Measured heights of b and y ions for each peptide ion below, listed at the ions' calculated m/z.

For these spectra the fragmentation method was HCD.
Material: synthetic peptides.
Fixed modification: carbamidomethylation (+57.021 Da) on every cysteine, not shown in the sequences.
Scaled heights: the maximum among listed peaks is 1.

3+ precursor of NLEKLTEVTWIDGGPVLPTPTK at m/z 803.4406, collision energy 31
[147.11 0.24] [y1]
[228.13 0.28] [b2]
[248.16 0.06] [y2]
[345.21 0.56] [y3]
[357.18 0.11] [b3]
[426.76 0.20] [y8 2+]
[446.26 0.06] [y4]
[464.26 0.06] [b8 2+]
[543.31 1.00] [y5]
[598.36 0.09] [b5]
[607.82 0.09] [b10 2+]
[656.40 0.23] [y6]
[699.40 0.09] [b6]
[828.45 0.16] [b7]
[852.52 0.37] [y8]
[855.46 0.08] [y16 2+]
[909.54 0.25] [y9]
[927.51 0.23] [b8]
[933.50 0.09] [b17 2+]
[966.56 0.50] [y10]
[1028.56 0.40] [b9]
[1081.59 0.97] [y11]
[1194.67 0.21] [y12]
[1214.64 0.19] [b10]

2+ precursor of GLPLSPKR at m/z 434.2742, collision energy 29
[171.11 0.05] [b2]
[175.12 0.05] [y1]
[244.15 0.01] [y4 2+]
[268.17 0.02] [b3]
[349.22 1.00] [y6 2+]
[400.27 0.04] [y3]
[487.30 0.14] [y4]
[600.38 0.06] [y5]
[697.44 0.20] [y6]

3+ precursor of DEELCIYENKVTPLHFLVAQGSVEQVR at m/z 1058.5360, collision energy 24
[175.12 0.17] [y1]
[245.08 0.19] [b2]
[274.19 0.04] [y2]
[374.12 0.59] [b3]
[402.25 0.09] [y3]
[487.20 0.30] [b4]
[531.29 0.08] [y4]
[630.36 0.07] [y5]
[647.23 0.24] [b5]
[717.39 0.15] [y6]
[735.40 0.27] [y13 2+]
[760.32 0.16] [b6]
[774.41 0.60] [y7]
[840.47 0.28] [y15 2+]
[890.99 0.13] [y16 2+]
[902.47 0.51] [y8]
[921.44 0.32] [b15 2+]
[923.38 0.06] [b7]
[940.52 0.07] [y17 2+]
[973.51 1.00] [y9]
[994.97 0.28] [b16 2+]
[1051.52 0.33] [b17 2+]
[1061.59 0.17] [y19 2+]
[1072.57 0.67] [y10]
[1101.05 0.25] [b18 2+]
[1126.11 0.12] [y20 2+]
[1136.57 0.16] [b19 2+]
[1185.66 0.42] [y11]
[1200.60 0.18] [b20 2+]
[1207.65 0.29] [y21 2+]
[1264.19 0.11] [y22 2+]
[1272.63 0.06] [b22 2+]
[1332.73 0.33] [y12]
[1344.20 0.13] [y23 2+]
[1393.63 0.10] [b11]
[1494.68 0.15] [b12]
[1704.81 0.08] [b14]

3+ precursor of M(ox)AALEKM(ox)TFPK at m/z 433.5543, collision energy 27
[147.11 0.24] [y1]
[219.08 0.25] [b2]
[244.17 0.78] [y2]
[246.64 0.01] [y4 2+]
[290.12 0.12] [b3]
[320.16 0.07] [y5 2+]
[330.67 0.02] [b6 2+]
[384.21 0.24] [y6 2+]
[391.23 0.78] [y3]
[403.20 0.05] [b4]
[448.73 0.25] [y7 2+]
[454.71 0.03] [b8 2+]
[492.28 0.29] [y4]
[505.27 0.55] [y8 2+]
[528.25 0.01] [b9 2+]
[532.24 0.04] [b5]
[540.79 1.00] [y9 2+]
[576.31 0.66] [y10 2+]
[639.32 0.26] [y5]
[660.34 0.03] [b6]
[767.41 0.10] [y6]
[896.45 0.09] [y7]
[908.42 0.05] [b8]
[1009.54 0.02] [y8]

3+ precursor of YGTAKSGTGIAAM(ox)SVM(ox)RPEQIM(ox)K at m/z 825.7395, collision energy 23
[147.11 0.14] [y1]
[294.15 0.27] [y2]
[322.14 0.12] [b3]
[393.18 0.11] [b4]
[407.23 0.10] [y3]
[504.26 0.07] [b11 2+]
[521.27 0.15] [b5]
[535.29 0.07] [y4]
[608.30 0.11] [b6]
[665.33 0.10] [b7]
[761.39 0.12] [y6]
[766.37 0.08] [b8]
[855.42 0.14] [y15 2+]
[857.92 0.11] [b17 2+]
[905.95 0.08] [y16 2+]
[934.46 0.29] [y17 2+]
[936.48 0.06] [b10]
[970.96 0.12] [b19 2+]
[977.97 1.00] [y18 2+]
[1034.99 0.13] [b20 2+]
[1042.02 0.31] [y19 2+]
[1077.54 0.10] [y20 2+]
[1091.54 0.33] [b21 2+]
[1165.05 0.17] [b22 2+]

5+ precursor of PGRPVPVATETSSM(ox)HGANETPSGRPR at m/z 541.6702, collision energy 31
[155.08 0.18] [b2]
[175.12 0.06] [y1]
[254.16 0.17] [b5 2+]
[272.17 0.05] [y2]
[302.68 1.00] [b6 2+]
[335.19 0.07] [y6 2+]
[352.22 0.22] [b7 2+]
[385.72 0.17] [y7 2+]
[387.73 0.18] [b8 2+]
[426.88 0.10] [y12 3+]
[438.26 0.07] [b9 2+]
[504.90 0.06] [y14 3+]
[507.30 0.52] [b5]
[533.91 0.15] [y15 3+]
[567.60 0.63] [y16 3+]
[571.29 0.25] [y11 2+]
[610.61 0.17] [y17 3+]
[639.82 0.20] [y12 2+]
[644.29 0.35] [y18 3+]
[645.64 0.05] [b19 3+]
[667.97 0.24] [y19 3+]
[703.42 0.19] [b7]
[713.34 0.15] [y13 2+]
[756.85 0.09] [y14 2+]
[774.46 0.19] [b8]
[800.37 0.14] [y15 2+]
[850.89 0.17] [y16 2+]

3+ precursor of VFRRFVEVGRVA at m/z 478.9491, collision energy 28
[189.12 0.19] [y2]
[247.14 0.11] [b2]
[251.16 0.04] [y5 2+]
[280.18 0.45] [b4 2+]
[353.71 0.09] [b5 2+]
[402.25 0.43] [y4]
[403.25 0.22] [b3]
[467.77 0.71] [b7 2+]
[501.31 1.00] [y5]
[516.80 0.19] [y9 2+]
[517.30 0.31] [b8 2+]
[545.81 0.11] [b9 2+]
[594.85 0.05] [y10 2+]
[630.36 0.68] [y6]
[729.43 0.22] [y7]
[876.49 0.13] [y8]

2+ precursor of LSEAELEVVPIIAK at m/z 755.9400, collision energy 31
[147.11 0.20] [y1]
[201.12 0.38] [b2]
[218.15 0.19] [y2]
[330.17 0.23] [b3]
[331.23 0.13] [y3]
[401.20 0.18] [b4]
[530.25 0.29] [b5]
[541.37 1.00] [y5]
[640.44 0.34] [y6]
[643.33 0.21] [b6]
[739.51 0.50] [y7]
[868.55 0.85] [y8]
[981.63 0.76] [y9]
[1110.68 0.40] [y10]
[1181.71 0.20] [y11]
[1310.76 0.12] [y12]

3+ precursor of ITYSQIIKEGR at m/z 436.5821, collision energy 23
[175.12 0.01] [y1]
[215.14 0.16] [b2]
[232.14 0.02] [y2]
[245.14 0.01] [y4 2+]
[301.68 0.01] [y5 2+]
[358.23 0.01] [y6 2+]
[361.18 0.02] [y3]
[422.26 0.03] [y7 2+]
[465.77 0.13] [y8 2+]
[489.28 0.03] [y4]
[538.80 0.02] [b9 2+]
[547.30 1.00] [y9 2+]
[593.29 0.01] [b5]
[597.83 0.96] [y10 2+]
[602.36 0.04] [y5]
[715.45 0.03] [y6]
[843.50 0.01] [y7]
[930.54 0.01] [y8]

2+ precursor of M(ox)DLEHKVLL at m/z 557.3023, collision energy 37
[132.10 0.41] [y1]
[245.19 0.76] [y2]
[263.07 1.00] [b2]
[305.21 0.07] [y5 2+]
[376.15 0.47] [b3]
[385.68 0.15] [b6 2+]
[426.27 0.07] [y7 2+]
[435.21 0.18] [b7 2+]
[472.35 0.27] [y4]
[483.78 0.09] [y8 2+]
[505.20 0.16] [b4]
[609.41 0.30] [y5]
[642.26 0.28] [b5]
[738.45 0.13] [y6]
[770.35 0.54] [b6]
[869.42 0.28] [b7]
[966.56 0.04] [y8]